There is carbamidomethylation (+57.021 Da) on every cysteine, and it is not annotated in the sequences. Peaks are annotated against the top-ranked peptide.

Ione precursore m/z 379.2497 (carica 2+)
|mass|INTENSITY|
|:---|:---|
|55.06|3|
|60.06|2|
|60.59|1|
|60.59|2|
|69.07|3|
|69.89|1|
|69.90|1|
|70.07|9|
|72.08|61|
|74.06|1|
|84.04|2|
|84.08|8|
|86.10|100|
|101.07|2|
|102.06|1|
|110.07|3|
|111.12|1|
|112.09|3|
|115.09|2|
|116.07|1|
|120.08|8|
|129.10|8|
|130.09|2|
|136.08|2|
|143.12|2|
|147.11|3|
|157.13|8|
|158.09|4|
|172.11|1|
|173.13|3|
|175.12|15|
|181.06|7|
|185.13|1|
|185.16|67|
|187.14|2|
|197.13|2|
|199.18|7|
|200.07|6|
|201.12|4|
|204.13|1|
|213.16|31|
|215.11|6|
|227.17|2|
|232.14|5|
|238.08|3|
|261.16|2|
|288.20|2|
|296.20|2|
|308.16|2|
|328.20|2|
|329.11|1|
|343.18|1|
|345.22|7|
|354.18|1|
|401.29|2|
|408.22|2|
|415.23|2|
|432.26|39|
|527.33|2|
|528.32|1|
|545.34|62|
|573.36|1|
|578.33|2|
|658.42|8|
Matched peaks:
175.12 y1 +R
232.14 y2 +G
345.22 y3 +I
432.26 y4 +S
545.34 y5 +I
658.42 y6 +L
213.16 b2 +VL
158.09 y1-17
215.11 y2-17
328.20 y3-17
415.23 y4-17
527.33 y5-18
528.32 y5-17
185.16 a2
173.13 internal IS-28
199.18 internal LI-28
201.12 internal IS
227.17 internal LI
72.08 imm V
86.10 imm L/I
112.09 imm R-17
What it could be: {"VLISIGR": "99%"}
Modifications: none
Precursor mass error: -1.2 ppm
Cleavages seen: 6 of 6
Measured neutral mass: 756.485 Da

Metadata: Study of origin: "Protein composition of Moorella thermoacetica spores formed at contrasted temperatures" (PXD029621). Sample organism: Moorella thermoacetica ATCC 39073. Spores lysed by bead beating, proteins given a short SDS-PAGE migration and in-gel trypsin digestion; nanoLC C18 75-min gradient on a Q Exactive Plus, data-dependent HCD, label-free spectral counting. Recorded for this sample: strain: ATCC 39073; material: spores; treatment: sporulation at 55 °C; medium: meat liver agar; extract: total spore protein extract. For digestion, trypsin was used. Run on Exactive Plus, fragmented with HCD.